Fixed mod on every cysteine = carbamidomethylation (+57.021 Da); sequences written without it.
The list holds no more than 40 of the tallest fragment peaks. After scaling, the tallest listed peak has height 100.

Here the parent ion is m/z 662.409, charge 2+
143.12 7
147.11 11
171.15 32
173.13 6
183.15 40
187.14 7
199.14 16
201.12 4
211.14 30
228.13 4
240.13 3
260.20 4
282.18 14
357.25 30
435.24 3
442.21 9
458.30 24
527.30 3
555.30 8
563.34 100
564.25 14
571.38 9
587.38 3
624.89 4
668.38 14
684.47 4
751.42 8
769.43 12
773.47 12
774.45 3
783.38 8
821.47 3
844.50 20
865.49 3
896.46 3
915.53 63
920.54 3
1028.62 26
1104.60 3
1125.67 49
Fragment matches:
147.11 y1 +K
260.20 y2 +L
357.25 y3 +P
458.30 y4 +T
571.38 y5 +L
684.47 y6 +L
844.50 y7 +C
915.53 y8 +A
1028.62 y9 +L
1125.67 y10 +P
563.34 y10++
199.14 b2 +VV
171.15 a2
183.15 internal PL-CO
211.14 internal PL
282.18 internal PLA
442.21 internal PLAC
555.30 internal PLACL
668.38 internal PLACLL
Proposed peptide: VVPLACLLTPLK
ID confidence: 99%
Elemental formula: C62H110N14O15S | Calculated mass: 1322.7996 Da | Explained intensity: 81% | Cleavages seen: 10 of 11 | From protein: Protein transport protein Sec23B (SEC23B, Q15437) | Position in protein: 35-46 | Species: Homo sapiens | Neutral mass: 1322.803 Da | Order not fixed by the main ion series: none

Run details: The biological source of the sample is Homo sapiens. Peptides were fragmented with HCD.